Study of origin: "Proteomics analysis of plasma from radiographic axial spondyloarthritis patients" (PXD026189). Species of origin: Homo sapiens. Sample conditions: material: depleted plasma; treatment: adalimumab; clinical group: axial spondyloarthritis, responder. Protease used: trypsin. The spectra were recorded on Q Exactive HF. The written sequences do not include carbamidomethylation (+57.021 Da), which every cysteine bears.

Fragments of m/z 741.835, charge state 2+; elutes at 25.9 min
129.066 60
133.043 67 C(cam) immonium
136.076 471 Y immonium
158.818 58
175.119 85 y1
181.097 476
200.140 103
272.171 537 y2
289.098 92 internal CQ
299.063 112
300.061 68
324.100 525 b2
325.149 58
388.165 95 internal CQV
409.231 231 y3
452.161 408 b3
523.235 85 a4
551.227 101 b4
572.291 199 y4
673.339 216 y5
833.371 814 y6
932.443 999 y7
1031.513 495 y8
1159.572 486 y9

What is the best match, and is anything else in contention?
YCQVVCTYHPR
ID confidence: firm, 99%

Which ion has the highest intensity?
m/z 932.443 is assigned as y7, that is, the last 7 residues (VCTYHPR), charge 1+.

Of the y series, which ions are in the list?
y1, y2, y3, y4, y5, y6, y7, y8 and y9.

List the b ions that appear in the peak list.
b2, b3 and b4.

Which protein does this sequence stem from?
Coagulation factor XI (F11, P03951), residues 45 to 55.